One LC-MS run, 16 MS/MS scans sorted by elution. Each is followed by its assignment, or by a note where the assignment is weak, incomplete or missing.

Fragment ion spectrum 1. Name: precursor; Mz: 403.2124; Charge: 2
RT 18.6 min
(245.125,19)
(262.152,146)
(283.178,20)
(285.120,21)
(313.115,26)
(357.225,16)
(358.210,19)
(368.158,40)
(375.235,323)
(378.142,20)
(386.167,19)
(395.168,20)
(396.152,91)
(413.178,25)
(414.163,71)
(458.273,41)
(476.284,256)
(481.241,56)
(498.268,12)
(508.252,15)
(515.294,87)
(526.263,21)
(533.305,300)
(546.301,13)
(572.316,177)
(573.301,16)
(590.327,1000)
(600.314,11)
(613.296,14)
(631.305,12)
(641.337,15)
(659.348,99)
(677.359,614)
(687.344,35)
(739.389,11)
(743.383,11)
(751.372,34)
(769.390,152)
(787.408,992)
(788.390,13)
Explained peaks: 262.15 y2, 375.24 y3, 476.28 y4, 533.31 y5, 590.33 y6, 677.36 y7, 631.31 b7, 357.23 y3-H2O, 358.21 y3-NH3, 458.27 y4-H2O, 515.29 y5-H2O, 572.32 y6-H2O, 573.30 y6-NH3, 659.35 y7-H2O, 313.12 b4-NH3, 413.18 b5-H2O, 414.16 b5-NH3, 526.26 b6-H2O, 613.30 b7-H2O, 245.13 a3
Assignment: QSGGTISR
Conf.: high, 99%
Modified residues: none
Elemental formula: C31H56N12O13
Precursor error: +1.6 ppm
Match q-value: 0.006

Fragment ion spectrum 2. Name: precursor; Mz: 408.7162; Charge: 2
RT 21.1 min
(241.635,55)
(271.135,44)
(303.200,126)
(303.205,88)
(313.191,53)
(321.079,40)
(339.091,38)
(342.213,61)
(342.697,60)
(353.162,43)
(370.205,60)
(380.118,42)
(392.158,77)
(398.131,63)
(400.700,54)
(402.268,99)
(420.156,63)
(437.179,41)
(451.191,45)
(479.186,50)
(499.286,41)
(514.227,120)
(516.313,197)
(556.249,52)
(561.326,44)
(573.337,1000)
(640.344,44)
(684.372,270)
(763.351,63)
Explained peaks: 303.21 y3, 402.27 y4, 516.31 y5, 573.34 y6, 514.23 b5, 499.29 y5-NH3, 684.37 y7-NH3, 398.13 b4-NH3
Assignment: DQGNVVGK
Conf.: fairly high, 85%
Other contenders: none of these (very low, 15%)
Modified residues: none
Elemental formula: C33H57N11O13
Precursor error: +5.0 ppm
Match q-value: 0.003

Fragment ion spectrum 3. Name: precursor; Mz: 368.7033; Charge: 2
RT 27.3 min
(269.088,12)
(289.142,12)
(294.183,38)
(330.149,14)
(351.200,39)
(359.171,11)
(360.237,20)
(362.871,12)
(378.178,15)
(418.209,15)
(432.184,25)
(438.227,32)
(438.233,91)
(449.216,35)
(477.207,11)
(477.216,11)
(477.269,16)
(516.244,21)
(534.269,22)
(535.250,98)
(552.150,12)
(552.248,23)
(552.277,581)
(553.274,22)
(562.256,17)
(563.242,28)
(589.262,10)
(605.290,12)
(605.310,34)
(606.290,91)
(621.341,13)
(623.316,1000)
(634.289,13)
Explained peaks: 294.18 y2, 351.20 y3, 438.23 y4, 552.28 y5, 623.32 y6, 534.27 y5-H2O, 535.25 y5-NH3, 605.31 y6-H2O, 606.29 y6-NH3
Assignment: LANSGFK
Conf.: fairly high, 95%
Modified residues: none
Elemental formula: C33H53N9O10
Precursor error: +0.7 ppm
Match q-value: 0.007

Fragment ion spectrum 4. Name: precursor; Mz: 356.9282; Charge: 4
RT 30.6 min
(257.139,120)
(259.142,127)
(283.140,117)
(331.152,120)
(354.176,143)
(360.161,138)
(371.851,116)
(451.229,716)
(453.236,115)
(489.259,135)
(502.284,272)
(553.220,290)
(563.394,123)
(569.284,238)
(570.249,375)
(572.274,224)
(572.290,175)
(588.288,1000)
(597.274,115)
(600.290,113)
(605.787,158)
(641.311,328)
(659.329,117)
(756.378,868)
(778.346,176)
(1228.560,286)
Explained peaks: 451.23 y3, 588.29 y4, 659.33 y5, 756.38 y6, 371.85 y9^3+, 1228.56 y10, 641.31 y5-H2O, 605.79 y10-H2O^2+, 283.14 int. NPA, 570.25 int. PDKDN
Assignment: VPDKDNPAHFER
Conf.: fairly high, 95%
Modified residues: none
Elemental formula: C62H93N19O20
Precursor error: -0.5 ppm
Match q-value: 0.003

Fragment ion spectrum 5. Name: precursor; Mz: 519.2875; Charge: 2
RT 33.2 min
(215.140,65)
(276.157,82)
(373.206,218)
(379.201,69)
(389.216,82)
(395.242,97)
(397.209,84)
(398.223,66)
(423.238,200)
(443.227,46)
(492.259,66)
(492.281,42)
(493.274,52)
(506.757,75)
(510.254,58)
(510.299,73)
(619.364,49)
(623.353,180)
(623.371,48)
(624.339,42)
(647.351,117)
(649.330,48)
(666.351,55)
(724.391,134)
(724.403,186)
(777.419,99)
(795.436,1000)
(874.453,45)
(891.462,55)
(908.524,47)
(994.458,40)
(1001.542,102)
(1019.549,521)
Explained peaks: 276.16 y2, 373.21 y3, 623.35 y5, 724.40 y6, 795.44 y7, 398.22 y7^2+, 908.52 y8, 891.46 b8, 492.26 y4-H2O, 389.22 y7-H2O^2+, 397.21 b4-H2O, 510.30 b5-H2O, 647.35 b6-H2O, 215.14 a2, 423.24 int. ATLH
Assignment: EIATLHPEK
Conf.: high, 99%
Modified residues: none
Elemental formula: C46H76N12O15
Precursor error: +4.9 ppm
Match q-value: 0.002

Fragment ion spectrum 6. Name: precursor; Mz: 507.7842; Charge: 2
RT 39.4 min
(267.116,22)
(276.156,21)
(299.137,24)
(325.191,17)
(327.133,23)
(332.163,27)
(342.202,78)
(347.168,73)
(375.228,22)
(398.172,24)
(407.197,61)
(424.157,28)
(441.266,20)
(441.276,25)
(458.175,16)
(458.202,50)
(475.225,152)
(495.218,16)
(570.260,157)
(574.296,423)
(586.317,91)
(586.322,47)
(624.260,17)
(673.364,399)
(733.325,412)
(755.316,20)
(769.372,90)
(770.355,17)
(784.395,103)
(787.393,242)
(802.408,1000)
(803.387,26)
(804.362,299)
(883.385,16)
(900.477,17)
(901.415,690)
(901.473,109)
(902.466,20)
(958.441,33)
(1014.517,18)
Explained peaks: 347.17 y3, 475.23 y4, 574.30 y5, 673.36 y6, 802.41 y7, 901.47 y8, 342.20 b3, 441.27 b4, 458.20 y4-NH3, 784.40 y7-H2O
Assignment: LVEVVQGDR
Conf.: high, 99%
Modified residues: none
Elemental formula: C43H75N13O15
Precursor error: +3.2 ppm
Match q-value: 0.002
Probable co-eluting peptide: GGPAYYMEK (2+), giving 276.16 y2, 407.20 y3, 570.26 y4, 733.33 y5, 804.36 y6, 901.42 y7

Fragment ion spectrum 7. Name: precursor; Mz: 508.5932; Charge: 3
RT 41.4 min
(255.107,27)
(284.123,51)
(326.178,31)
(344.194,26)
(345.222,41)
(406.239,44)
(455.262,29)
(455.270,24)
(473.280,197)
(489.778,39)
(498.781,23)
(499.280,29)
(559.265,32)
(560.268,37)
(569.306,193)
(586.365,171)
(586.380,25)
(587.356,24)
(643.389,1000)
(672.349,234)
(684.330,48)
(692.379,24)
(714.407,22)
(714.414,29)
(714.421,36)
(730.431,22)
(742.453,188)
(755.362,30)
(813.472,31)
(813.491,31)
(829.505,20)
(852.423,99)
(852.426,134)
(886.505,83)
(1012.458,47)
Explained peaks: 569.31 y5, 684.33 y6, 755.36 y7, 852.42 y8, 559.27 b6, 672.35 b7, 326.18 y3-NH3, 284.12 int. PAD
Assignment: KGGC(cam)VGIPADPEPAR
Conf.: fairly high, 90%
Modified residues: carbamidomethylation on C4
Elemental formula: C64H106N20O21S
Precursor error: +1.0 ppm
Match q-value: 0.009
Probable co-eluting peptide: AGGSVGIQVAR (2+), giving 345.22 y3, 473.28 y4, 586.37 y5, 643.39 y6, 742.45 y7, 886.51 y9

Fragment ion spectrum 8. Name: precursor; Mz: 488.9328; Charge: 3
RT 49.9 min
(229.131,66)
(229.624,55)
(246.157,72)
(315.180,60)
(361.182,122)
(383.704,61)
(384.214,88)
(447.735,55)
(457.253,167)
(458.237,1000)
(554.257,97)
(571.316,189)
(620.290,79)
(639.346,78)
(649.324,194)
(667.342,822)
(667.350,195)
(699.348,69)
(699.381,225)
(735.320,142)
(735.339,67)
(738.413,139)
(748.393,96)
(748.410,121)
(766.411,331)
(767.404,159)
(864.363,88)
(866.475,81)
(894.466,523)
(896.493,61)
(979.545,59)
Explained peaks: -
Assignment: unidentified

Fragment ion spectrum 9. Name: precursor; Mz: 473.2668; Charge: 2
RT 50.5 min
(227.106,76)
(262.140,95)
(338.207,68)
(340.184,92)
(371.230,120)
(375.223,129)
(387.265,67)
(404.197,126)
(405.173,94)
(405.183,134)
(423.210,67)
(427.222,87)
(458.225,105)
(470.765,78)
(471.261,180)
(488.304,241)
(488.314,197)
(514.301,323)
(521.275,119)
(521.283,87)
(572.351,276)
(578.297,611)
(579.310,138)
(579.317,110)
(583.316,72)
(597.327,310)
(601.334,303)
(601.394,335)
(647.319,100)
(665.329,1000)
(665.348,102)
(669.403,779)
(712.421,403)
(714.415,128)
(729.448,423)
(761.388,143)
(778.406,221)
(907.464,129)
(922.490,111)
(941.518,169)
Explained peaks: 262.14 y2, 375.22 y3, 488.30 y4, 601.39 y5, 729.45 y6, 458.23 b4, 712.42 y6-NH3
Assignment: DTQLLLDK
Conf.: fairly high, 90%
Modified residues: none
Elemental formula: C41H72N10O15
Precursor error: +1.3 ppm
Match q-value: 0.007

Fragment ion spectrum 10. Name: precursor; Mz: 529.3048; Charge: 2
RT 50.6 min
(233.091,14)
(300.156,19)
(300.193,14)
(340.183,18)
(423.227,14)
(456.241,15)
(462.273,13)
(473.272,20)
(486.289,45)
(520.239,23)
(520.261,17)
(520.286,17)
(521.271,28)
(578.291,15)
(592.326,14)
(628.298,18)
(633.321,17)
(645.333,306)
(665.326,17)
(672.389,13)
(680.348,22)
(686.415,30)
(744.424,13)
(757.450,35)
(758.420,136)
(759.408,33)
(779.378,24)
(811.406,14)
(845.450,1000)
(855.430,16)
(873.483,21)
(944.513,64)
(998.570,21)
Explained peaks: 645.33 y5, 758.42 y6, 845.45 y7, 423.23 y7^2+, 944.51 y8, 300.19 b3, 628.30 y5-NH3
Assignment: LVSIDNIQR
Conf.: fairly high, 85%
Other contenders: none of these (very low, 15%)
Modified residues: none
Elemental formula: C45H80N14O15
Precursor error: +2.2 ppm
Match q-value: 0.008

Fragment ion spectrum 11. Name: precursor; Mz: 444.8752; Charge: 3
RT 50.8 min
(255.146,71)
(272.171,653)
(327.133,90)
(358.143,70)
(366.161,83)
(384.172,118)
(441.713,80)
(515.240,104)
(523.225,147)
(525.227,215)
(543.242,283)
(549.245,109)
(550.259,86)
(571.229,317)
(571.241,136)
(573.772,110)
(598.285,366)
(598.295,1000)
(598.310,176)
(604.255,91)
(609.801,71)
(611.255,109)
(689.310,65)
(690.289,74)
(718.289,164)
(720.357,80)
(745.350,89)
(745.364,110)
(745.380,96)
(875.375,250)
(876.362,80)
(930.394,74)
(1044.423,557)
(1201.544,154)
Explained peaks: 272.17 y2, 598.30 y5, 745.36 y6, 441.71 y7^2+, 573.77 y9^2+, 255.15 y2-NH3, 1044.42 b8-NH3, 571.24 b9-NH3^2+, 327.13 int. PND, 549.25 int. YTHF
Assignment: WYTHFPNDPR
Conf.: fairly high, 95%
Modified residues: none
Elemental formula: C63H81N17O16
Precursor error: -0.7 ppm
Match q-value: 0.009

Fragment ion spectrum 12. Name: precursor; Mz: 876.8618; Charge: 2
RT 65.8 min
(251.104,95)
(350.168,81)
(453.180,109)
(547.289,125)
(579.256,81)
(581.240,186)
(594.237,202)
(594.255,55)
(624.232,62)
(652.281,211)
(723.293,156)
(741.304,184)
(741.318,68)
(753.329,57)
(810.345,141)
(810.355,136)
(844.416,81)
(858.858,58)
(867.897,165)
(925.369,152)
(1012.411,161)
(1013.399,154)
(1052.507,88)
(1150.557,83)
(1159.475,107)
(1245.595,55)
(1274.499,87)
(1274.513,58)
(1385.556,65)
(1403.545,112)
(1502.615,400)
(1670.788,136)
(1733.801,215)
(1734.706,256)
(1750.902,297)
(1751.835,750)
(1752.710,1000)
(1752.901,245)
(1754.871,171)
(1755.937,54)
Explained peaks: -
Assignment: no reliable match

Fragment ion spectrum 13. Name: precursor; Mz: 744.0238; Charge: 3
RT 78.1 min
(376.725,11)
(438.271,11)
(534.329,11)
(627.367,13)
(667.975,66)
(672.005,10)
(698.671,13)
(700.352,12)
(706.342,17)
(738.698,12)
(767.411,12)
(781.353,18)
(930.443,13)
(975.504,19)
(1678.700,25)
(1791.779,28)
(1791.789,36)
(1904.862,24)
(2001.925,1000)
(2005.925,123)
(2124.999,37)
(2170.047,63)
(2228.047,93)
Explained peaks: -
Assignment: unknown

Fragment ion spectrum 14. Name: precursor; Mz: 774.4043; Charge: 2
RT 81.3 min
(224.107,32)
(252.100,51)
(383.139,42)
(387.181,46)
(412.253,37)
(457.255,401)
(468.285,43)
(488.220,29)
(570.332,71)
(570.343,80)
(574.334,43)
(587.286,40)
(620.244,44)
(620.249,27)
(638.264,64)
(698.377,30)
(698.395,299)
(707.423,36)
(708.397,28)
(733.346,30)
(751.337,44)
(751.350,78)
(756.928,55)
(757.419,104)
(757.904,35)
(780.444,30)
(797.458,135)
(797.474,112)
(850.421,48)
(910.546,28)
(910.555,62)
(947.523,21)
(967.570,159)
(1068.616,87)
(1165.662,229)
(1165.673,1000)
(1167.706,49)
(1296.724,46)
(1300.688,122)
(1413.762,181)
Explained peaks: -
Assignment: unassigned

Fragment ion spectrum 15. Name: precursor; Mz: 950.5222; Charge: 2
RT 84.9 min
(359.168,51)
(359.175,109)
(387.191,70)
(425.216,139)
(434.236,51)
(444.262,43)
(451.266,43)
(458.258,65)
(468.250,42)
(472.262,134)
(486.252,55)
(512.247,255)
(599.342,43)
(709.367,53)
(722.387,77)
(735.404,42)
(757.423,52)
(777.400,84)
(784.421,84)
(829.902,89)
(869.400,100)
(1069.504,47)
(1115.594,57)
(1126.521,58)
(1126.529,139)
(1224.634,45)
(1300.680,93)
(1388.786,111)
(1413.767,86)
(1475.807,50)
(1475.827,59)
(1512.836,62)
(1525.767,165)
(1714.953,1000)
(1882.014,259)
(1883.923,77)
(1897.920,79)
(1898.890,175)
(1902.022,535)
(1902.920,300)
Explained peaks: 451.27 y3, 1388.79 y13, 1475.83 y14, 1714.95 y17, 425.22 b5, 512.25 b6, 722.39 b8, 434.24 y3-NH3
Assignment: GQPAASPLGSVNLSAVLYR
Conf.: fairly high, 85%
Other contenders: none of these (very low, 15%)
Modified residues: none
Elemental formula: C84H138N24O26
Precursor error: +4.4 ppm
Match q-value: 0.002
Probable co-eluting peptide: ASEVVIGGANFFGVLGHPK (2+), giving 387.19 b4, 599.34 b6, 784.42 b9, 1300.68 y13, 1413.77 y14, 1512.84 y15

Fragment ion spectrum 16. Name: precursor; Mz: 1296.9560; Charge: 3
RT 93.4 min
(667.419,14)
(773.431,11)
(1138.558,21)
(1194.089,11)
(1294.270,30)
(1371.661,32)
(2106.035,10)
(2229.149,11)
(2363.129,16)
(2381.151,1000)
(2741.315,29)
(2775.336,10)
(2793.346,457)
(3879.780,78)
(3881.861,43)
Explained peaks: -
Assignment: unidentified

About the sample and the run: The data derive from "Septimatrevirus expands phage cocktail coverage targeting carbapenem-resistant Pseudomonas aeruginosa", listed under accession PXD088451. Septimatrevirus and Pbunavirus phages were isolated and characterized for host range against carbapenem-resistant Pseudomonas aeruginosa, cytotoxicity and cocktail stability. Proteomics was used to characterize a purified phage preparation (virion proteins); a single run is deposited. Protease: trypsin. The peptides were measured on timsTOF HT.